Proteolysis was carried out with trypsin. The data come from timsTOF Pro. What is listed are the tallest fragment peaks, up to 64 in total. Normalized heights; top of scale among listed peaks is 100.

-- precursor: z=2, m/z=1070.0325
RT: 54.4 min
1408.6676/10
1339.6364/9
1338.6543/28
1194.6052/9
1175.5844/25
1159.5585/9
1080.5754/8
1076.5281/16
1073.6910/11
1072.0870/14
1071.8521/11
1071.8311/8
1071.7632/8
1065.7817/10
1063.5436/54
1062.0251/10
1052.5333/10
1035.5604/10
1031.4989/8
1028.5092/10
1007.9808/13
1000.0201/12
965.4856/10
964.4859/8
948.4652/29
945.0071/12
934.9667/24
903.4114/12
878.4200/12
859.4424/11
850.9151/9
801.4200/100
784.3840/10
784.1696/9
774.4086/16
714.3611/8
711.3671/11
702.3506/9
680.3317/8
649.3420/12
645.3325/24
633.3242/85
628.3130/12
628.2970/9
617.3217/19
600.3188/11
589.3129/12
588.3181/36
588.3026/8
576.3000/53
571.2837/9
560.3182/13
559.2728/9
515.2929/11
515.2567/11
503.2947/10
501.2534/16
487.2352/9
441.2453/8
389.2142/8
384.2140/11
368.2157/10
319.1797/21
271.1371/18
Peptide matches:
1. AAQLGFGGVYVQTDVGGSGLSR (prob. 99%)
Elemental formula: C93H147N27O31
Bonds covered: 12 of 21
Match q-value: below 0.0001
Order taken from the database: A1-Q3, T13-V15, G17-R22
Labelled peaks: b3 at 271.14, b4 at 384.21, b5 at 441.25, y6-NH3 at 559.27, a6 at 560.32, b6-NH3 at 571.28, y6 at 576.30, y12++ at 588.30, b6 at 588.32, b7-NH3 at 628.31, y7 at 633.32, b7 at 645.33, b8 at 702.35, b9-NH3 at 784.38, b9 at 801.42, y18++ at 878.42, y19++ at 934.97, y10 at 948.47, b10 at 964.49, b11 at 1063.54, y11 at 1076.53, y12 at 1175.58, y13 at 1338.65